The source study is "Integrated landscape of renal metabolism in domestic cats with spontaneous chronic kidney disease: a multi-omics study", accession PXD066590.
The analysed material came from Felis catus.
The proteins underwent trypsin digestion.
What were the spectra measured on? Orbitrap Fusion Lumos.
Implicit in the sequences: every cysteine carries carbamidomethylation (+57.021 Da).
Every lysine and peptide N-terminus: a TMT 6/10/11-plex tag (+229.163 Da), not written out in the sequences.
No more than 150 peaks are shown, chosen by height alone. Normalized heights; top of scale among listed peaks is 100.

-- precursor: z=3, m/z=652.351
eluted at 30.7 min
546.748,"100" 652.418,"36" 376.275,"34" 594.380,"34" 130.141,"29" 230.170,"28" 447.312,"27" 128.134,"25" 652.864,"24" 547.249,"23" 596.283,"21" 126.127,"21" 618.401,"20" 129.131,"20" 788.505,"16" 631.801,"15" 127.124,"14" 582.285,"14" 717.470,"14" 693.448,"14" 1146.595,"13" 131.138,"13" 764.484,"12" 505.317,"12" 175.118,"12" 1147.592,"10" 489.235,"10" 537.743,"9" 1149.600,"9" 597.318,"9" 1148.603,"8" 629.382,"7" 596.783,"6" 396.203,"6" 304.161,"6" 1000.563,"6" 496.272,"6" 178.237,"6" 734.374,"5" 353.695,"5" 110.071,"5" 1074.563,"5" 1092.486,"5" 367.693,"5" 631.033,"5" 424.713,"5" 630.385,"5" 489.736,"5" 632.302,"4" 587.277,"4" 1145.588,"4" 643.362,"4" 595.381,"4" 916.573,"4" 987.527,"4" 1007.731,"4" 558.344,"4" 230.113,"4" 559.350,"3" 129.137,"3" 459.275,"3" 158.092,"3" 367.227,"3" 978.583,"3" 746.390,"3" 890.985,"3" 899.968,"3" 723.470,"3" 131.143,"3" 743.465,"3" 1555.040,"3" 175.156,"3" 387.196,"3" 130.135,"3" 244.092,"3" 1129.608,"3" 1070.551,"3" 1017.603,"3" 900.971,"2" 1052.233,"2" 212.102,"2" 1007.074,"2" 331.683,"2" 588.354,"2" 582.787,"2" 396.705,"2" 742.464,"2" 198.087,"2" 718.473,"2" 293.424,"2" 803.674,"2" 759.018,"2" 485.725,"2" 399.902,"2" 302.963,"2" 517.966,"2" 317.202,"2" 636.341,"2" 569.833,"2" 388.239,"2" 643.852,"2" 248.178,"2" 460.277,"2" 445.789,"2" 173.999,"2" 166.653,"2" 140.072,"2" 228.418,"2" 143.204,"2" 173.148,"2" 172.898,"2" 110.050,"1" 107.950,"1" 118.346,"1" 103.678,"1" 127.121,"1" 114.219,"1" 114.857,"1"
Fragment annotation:
- 546.748: b8^2+
- 376.275: y1
- 594.380: y3
- 130.141: reporter
- 230.170: cleaved tag
- 447.312: y2
- 128.134: reporter
- 547.249: b8^2+ iso1
- 596.283: b9^2+
- 126.127: reporter
- 129.131: reporter
- 631.801: b10^2+
- 127.124: reporter
- 693.448: y4
- 131.138: reporter
- 764.484: y5
- 489.235: b7^2+
- 537.743: b8-H2O^2+
- 597.318: b3
- 596.783: b9^2+ iso1
- 396.203: b5^2+
- 496.272: b2
- 734.374: b4
- 110.071: imm(H)
- 1092.486: b8
- 367.693: b4^2+
- 424.713: b6^2+
- 489.736: b7^2+ iso1
- 632.302: b10^2+ iso1
- 587.277: b9-H2O^2+
- 595.381: y3 iso1
- 129.137: reporter
- 367.227: b1
- 978.583: y7
- 131.143: reporter
- 387.196: b5-H2O^2+
- 130.135: reporter
- 244.092: int GGE
- 396.705: b5^2+ iso1
- 127.121: reporter
Peptide call: HETHGGEDVAVFAK - confident
Mods: only the fixed ones
Molecular formula: C81[13C]8H137N21[15N]2O26
Calculated mass: 1954.0314 Da
Matched intensity: 59%
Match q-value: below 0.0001
Source protein: Alkaline phosphatase, tissue-nonspecific isozyme (ALPL, Q29486)
Position in protein: 451-464
Organism: Felis catus
Observed mass: 1954.031 Da
Order not shown by the fragments: none